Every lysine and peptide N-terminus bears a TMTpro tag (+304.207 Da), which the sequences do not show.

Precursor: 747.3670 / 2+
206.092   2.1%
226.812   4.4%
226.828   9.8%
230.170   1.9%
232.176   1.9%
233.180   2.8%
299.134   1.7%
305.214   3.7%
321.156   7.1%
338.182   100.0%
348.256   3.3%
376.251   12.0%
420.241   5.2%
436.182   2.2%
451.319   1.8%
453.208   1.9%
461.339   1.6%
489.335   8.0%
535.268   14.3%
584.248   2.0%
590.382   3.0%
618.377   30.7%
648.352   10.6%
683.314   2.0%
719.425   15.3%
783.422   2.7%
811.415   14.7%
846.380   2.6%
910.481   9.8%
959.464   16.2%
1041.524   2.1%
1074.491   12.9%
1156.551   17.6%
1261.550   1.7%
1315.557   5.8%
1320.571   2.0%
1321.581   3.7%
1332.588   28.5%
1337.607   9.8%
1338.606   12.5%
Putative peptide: DDIYVMDYR
ID confidence: 0.99
PTMs: only the fixed ones; Explained intensity: 58%; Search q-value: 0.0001
Ions assigned: whole tag at 305.214; y2-17 at 321.156; y2 at 338.182; b1 at 420.241; y3-17 at 436.182; y3 at 453.208; b2 at 535.268; y4 at 584.248; b3 at 648.352; y5 at 683.314; a4 at 783.422; b4 at 811.415; y6 at 846.380; b5 at 910.481; y7 at 959.464; b6 at 1041.524; y8 at 1074.491; b7 at 1156.551

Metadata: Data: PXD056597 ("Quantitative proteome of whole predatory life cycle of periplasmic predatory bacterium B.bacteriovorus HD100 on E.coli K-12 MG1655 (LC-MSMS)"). Sample organism: Bdellovibrio bacteriovorus HD100. The sample: strain: HD100 and K-12 MG1655; material: cell pellet; genotype: wild type; medium: Ca/HEPES buffer. Digestion enzyme: trypsin. Recorded on Orbitrap Fusion Lumos.